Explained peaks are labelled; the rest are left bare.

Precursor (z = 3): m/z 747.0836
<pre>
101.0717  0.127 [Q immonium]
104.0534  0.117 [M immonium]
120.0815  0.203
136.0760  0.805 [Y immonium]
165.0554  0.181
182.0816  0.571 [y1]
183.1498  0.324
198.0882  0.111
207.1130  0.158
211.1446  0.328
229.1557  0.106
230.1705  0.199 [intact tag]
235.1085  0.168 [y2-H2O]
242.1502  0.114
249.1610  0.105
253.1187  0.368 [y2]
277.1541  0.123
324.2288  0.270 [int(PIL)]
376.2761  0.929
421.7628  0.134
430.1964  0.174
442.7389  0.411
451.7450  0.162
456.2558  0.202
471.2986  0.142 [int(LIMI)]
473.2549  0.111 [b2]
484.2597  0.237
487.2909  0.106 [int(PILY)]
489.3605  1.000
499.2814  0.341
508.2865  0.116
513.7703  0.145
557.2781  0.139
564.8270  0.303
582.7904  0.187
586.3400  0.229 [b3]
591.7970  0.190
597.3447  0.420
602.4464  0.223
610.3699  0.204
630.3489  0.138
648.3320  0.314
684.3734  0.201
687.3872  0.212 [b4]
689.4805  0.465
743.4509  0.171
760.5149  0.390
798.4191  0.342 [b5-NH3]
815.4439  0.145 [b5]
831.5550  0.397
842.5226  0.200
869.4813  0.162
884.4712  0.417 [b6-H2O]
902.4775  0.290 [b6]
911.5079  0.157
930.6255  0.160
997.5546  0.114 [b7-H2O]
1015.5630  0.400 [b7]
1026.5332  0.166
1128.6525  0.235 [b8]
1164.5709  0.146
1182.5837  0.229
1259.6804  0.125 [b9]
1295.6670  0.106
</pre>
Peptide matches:
1. (tmt)-QDLTQSLIMIQPILYAY: near certain, 99%
Molecular formula: C101[13C]4H168N21[15N]O29S
Error: +5.2 ppm
Backbone bonds with an ion: 10 of 16
Neutral mass: 2238.229 Da
Order taken from the database: Q1-D2, I10-Y15

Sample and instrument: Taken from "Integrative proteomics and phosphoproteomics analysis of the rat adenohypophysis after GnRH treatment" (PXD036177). Origin (species): Rattus norvegicus. Recorded for this sample: material: adenohypophysis; multiplexed conditions: negative control and GnRH (gonadorelin) treated. The peptides result from digestion with trypsin. Peptides were fragmented with HCD and the spectra were recorded on Q Exactive HF.